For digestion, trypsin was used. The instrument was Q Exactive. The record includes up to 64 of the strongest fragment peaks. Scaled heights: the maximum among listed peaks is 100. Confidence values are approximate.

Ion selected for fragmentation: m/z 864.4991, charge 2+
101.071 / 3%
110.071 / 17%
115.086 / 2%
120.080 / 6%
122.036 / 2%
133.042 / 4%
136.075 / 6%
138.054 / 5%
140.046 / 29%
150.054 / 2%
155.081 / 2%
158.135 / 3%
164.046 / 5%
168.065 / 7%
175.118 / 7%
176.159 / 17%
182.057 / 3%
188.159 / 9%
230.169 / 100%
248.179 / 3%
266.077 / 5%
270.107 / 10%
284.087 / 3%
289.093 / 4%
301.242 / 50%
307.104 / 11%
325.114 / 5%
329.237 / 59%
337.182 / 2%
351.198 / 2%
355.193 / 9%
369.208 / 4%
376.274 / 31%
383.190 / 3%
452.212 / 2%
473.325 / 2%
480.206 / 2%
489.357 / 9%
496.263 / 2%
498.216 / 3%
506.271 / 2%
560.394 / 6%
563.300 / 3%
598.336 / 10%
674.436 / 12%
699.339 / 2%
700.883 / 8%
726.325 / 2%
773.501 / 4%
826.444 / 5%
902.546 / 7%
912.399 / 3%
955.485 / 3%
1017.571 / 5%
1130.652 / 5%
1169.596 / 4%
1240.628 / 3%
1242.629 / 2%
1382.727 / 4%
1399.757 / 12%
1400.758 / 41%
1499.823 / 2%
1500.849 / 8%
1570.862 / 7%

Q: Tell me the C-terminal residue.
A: Lysine, symbol K.

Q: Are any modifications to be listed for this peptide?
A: Yes. To be listed: a TMT 6/10/11-plex tag on the N-terminus and a TMT 6/10/11-plex tag on K12.

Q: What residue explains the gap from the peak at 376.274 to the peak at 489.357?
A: The separation is 113.083, consistent with leucine or isoleucine (L/I) at residue mass 113.084.

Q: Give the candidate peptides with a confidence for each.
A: (+229.16)-VPGDIDEVNALK(+229.16) (confidence 0.99)

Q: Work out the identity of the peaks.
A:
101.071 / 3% n/a
110.071 / 17% n/a
115.086 / 2% n/a
120.080 / 6% n/a
122.036 / 2% n/a
133.042 / 4% n/a
136.075 / 6% n/a
138.054 / 5% n/a
140.046 / 29% n/a
150.054 / 2% n/a
155.081 / 2% n/a
158.135 / 3% n/a
164.046 / 5% n/a
168.065 / 7% n/a
175.118 / 7% n/a
176.159 / 17% n/a
182.057 / 3% n/a
188.159 / 9% n/a
230.169 / 100% cleaved tag
248.179 / 3% n/a
266.077 / 5% n/a
270.107 / 10% int(PGD)
284.087 / 3% n/a
289.093 / 4% n/a
301.242 / 50% a1
307.104 / 11% n/a
325.114 / 5% n/a
329.237 / 59% b1
337.182 / 2% n/a
351.198 / 2% n/a
355.193 / 9% n/a
369.208 / 4% n/a
376.274 / 31% y1
383.190 / 3% int(PGDI)
452.212 / 2% n/a
473.325 / 2% n/a
480.206 / 2% n/a
489.357 / 9% y2
496.263 / 2% n/a
498.216 / 3% int(PGDID)
506.271 / 2% n/a
560.394 / 6% y3
563.300 / 3% n/a
598.336 / 10% b4
674.436 / 12% y4
699.339 / 2% n/a
700.883 / 8% n/a
726.325 / 2% n/a
773.501 / 4% y5
826.444 / 5% b6
902.546 / 7% y6
912.399 / 3% n/a
955.485 / 3% b7
1017.571 / 5% y7
1130.652 / 5% y8
1169.596 / 4% n/a
1240.628 / 3% n/a
1242.629 / 2% n/a
1382.727 / 4% y11-NH3
1399.757 / 12% y11
1400.758 / 41% n/a
1499.823 / 2% n/a
1500.849 / 8% n/a
1570.862 / 7% n/a

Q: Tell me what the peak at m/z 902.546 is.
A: That's y6 at m/z 902.546, in other words the last 6 residues (EVNALK), charge 1+.

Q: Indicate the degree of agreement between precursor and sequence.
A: Theoretical m/z = 864.5008, thus error = -2.0 ppm.

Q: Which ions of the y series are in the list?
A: y1, y2, y3, y4, y5, y6, y7, y8 and y11.

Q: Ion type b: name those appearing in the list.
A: b1, b4, b6 and b7.